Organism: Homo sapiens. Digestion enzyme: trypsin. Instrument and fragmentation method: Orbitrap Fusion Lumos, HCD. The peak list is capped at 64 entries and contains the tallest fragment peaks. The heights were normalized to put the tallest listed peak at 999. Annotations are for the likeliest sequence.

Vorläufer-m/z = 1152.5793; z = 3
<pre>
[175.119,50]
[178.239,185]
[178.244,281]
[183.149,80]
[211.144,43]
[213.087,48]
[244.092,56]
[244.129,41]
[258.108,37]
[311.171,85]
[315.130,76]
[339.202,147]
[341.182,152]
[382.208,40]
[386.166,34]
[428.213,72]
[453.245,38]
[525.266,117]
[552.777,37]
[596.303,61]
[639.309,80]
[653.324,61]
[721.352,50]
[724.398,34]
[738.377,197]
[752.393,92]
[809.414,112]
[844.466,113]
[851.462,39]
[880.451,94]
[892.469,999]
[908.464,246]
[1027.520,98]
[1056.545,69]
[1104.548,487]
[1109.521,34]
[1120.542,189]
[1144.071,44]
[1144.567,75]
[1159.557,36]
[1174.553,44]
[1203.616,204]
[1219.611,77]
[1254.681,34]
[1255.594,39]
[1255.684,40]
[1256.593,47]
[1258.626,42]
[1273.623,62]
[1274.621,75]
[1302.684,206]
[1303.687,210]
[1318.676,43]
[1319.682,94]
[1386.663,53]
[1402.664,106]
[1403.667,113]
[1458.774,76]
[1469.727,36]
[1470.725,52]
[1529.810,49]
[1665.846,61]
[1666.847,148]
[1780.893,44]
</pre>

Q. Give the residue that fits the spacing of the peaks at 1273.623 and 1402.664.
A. Gap of 129.041 observed, consistent with residue mass 129.043 for glutamate (E).

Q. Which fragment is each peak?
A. 175.12: y1 +R; 892.47: y8; 1104.55: y10 +PD; 552.78: y10++; 1203.62: y11 +V; 1302.68: y12 +V; 1458.77: y14 +GV; 1529.81: y15 +A; 428.21: b4; 525.27: b5 +P; 639.31: b6 +N; 738.38: b7 +V; 809.41: b8 +A; 880.45: b9 +A; 1027.52: b10 +F; 1174.55: b11 +M[+15.9949]; 1273.62: b12 +V; 1402.66: b13 +E; 721.35: b7-NH3; 1256.59: b12-NH3; 183.15: internal PI-CO; 211.14: internal PI; 213.09: internal DP; 244.09: internal QD; 258.11: internal GEA; 311.17: internal PNV; 315.13: internal QGE; 339.20: internal PIQ; 382.21: internal PNVA; 386.17: internal QGEA; 453.25: internal PNVAA; 596.30: internal PIQGEA; 1274.62: b12 isotope; 1303.69: y12 isotope; 1403.67: b13 isotope

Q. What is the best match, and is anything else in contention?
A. ALQDPNVAAFM[+15.9949]VEPIQGEAGVVVPDPGYLMGVR
Probability correct: 0.99

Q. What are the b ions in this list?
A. b4, b5, b6, b7, b8, b9, b10, b11, b12 and b13.

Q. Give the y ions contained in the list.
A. y1, y8, y10, y11, y12, y14 and y15.